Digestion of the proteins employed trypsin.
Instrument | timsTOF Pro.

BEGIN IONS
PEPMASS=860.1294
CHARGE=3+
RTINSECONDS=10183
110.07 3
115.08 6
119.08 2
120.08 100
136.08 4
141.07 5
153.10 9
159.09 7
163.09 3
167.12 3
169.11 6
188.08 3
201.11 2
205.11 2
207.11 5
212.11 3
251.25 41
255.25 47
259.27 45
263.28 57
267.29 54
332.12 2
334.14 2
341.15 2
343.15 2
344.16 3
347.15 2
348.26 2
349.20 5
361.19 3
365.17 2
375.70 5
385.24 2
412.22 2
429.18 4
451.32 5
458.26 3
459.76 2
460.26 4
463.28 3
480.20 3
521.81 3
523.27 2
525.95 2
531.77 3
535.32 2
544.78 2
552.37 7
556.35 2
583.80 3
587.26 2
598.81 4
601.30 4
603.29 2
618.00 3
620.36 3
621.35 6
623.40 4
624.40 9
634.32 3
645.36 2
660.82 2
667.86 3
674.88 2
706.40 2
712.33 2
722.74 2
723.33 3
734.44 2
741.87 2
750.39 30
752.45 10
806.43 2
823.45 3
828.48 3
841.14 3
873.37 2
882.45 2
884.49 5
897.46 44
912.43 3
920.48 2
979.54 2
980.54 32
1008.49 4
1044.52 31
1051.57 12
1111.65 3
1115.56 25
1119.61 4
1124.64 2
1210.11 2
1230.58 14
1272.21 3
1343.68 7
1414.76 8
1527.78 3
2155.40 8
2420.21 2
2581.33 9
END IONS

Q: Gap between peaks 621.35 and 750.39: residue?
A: Peak-to-peak difference 129.04; matches glutamate (E), residue mass 129.04.

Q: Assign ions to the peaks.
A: 120.08 is immonium F | 897.46 is b6 | 980.54 is y6 | 1044.52 is b7 | 750.39 is b5 | 1115.56 is b8 | 1230.58 is b9 | 1051.57 is y7 | 752.45 is y4 | 1343.68 is b10 | 552.37 is y2 | 621.35 is b4 | 451.32 is y1 | 429.18 is internal APME | 623.40 is y3 | 1527.78 is b12 | 463.28 is b2 | 734.44 is y4-H2O | 332.12 is internal MEA

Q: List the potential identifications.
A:
#1 (tmtpro)-SASAEFFADIALAPMEATK(tmtpro) (confident)